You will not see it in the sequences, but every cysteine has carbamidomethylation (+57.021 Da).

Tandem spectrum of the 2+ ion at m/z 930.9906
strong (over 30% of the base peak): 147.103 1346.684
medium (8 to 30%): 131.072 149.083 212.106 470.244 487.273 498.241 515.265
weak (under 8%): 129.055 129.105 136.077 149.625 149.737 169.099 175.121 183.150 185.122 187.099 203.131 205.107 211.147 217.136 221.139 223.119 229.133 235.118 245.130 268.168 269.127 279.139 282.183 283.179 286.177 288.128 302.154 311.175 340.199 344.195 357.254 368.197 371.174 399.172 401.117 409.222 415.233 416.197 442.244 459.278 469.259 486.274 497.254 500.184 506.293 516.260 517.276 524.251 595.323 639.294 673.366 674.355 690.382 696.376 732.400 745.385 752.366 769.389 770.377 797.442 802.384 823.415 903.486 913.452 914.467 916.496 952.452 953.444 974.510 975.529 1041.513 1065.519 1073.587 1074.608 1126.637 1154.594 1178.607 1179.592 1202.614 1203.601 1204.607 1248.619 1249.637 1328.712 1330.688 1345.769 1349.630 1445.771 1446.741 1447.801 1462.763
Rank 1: FGPNVPALLEAIDDAYR
Assignment confidence: 0.99
Runners-up: none found
Calculated monoisotopic mass: 1859.9418 Da
Share of listed intensity explained: 47%
Organism: Homo sapiens
Measured neutral mass: 1859.967 Da
Matched peaks: 1346.684: y(12), 487.273: a(5), 515.265: b(5), 498.241: b(5)-NH3, 416.197: b(4), 311.175: internal PNV, 409.222: y(3), 524.251: y(4), 1065.519: y(9), 823.415: y(7), 952.452: y(8), 368.197: internal GPNV, 1249.637: y(11), 269.127: internal GPN, 175.121: y(1), 1178.607: y(10), 136.077: Imm-Y, 268.168: internal VPA, 1445.771: y(13), 399.172: b(4)-NH3, 302.154: b(3), 752.366: y(6), 1328.712: y(12)-H2O, 282.183: internal PAL, 497.254: b(5)-H2O

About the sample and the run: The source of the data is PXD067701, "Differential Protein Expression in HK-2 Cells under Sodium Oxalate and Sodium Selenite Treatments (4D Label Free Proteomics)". Sample: Homo sapiens. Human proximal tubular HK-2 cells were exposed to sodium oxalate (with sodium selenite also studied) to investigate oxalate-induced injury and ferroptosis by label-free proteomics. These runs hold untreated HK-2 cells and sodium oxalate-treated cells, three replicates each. Sample details: strain: HK-2; material: cells. Peptides were produced with trypsin as the protease. Note that the data were acquired on Q Exactive with HCD fragmentation.